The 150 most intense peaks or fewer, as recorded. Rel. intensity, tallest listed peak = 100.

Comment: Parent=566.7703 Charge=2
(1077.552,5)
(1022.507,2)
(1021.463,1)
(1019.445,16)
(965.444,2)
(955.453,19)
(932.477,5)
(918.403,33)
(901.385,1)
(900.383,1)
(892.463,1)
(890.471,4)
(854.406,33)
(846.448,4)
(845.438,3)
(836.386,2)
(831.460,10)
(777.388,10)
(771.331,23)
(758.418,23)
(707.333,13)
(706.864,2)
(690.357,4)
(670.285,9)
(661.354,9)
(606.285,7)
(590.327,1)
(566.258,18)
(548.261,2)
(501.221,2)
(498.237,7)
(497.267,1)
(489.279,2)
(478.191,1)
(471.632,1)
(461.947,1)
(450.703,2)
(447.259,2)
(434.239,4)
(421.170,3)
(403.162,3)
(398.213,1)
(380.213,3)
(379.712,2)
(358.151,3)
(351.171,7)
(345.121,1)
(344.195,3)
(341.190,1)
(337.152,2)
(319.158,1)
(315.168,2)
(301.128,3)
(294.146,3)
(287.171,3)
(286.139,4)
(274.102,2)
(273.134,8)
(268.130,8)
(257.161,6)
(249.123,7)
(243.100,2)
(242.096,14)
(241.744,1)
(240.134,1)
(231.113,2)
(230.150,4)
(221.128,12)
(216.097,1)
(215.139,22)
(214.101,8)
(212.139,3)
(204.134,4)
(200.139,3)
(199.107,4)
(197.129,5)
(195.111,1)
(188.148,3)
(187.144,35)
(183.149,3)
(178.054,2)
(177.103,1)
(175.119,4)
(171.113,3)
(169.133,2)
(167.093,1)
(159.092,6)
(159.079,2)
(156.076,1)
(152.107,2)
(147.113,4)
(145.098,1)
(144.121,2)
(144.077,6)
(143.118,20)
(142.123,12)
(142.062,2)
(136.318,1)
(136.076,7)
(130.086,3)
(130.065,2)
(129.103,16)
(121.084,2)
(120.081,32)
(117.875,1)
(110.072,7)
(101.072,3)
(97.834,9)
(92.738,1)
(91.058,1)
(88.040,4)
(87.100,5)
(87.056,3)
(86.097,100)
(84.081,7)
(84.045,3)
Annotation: 86.097 [imm(L/I)], 187.144 [a2], 854.406 [y7-CH4SO], 918.403 [y7], 120.081 [imm(F)], 771.331 [y6], 215.139 [b2], 955.453 [y8-CH4SO], 1019.445 [y8], 129.103 [y1-H2O], 707.333 [y6-CH4SO], 221.128 [int(TF-CO)], 670.285 [y5], 498.237 [y4], 606.285 [y5-CH4SO], 84.081 [imm(K-NH3)], 249.123 [int(TF)], 351.171 [y3], 197.129 [b2-H2O], 87.100 [imm(L/I) 13C], 147.113 [y1], 434.239 [y4-CH4SO], 230.150 [y2-CH4SO], 287.171 [y3-CH4SO], 403.162 [int(FTD[Carbamidomethyl]-H2O)], 130.086 [y1-NH3], 344.195 [b3-H2O], 421.170 [int(FTD[Carbamidomethyl])], 188.148 [a2 13C], 294.146 [y2], 501.221 [y8-H2O^2], 231.113 [int(TF-H2O)], 121.084 [imm(F) 13C], 274.102 [int(TD[Carbamidomethyl])], 450.703 [y7-H2O^2], 901.385 [y7-NH3], 900.383 [y7-H2O], 478.191 [int(TD[Carbamidomethyl]FG)]
Potential peptides:
#1 ITFTD[Carbamidomethyl]FGM[Oxidation]K: 0.90
Mods: carbamidomethylation on D5 and oxidation on M8; Molecular formula: C51H77N11O16S; Calculated mass: 1131.5270 Da; Error: -0.9 ppm; Intensity explained: 59%; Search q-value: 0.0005; Protein: YceI-like domain-containing protein (SAMN05444388_101123, A0A1M5FVS6); Organism: Flavobacterium johnsoniae; Residues whose order the peaks leave open: none

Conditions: Derived from Flavobacterium johnsoniae. Experimental condition: strain: CJ1827 (streptomycin-resistant derivative of ATCC 17061); material: cell lysate; medium: Casitone Yeast Extract (CYE); extract: anti-GFP co-immunoprecipitation after DSSO cross-linking. The digest was prepared with trypsin. Spectra were acquired on Q Exactive Plus. The software merged each recognised isotope cluster into one peak at charge 1.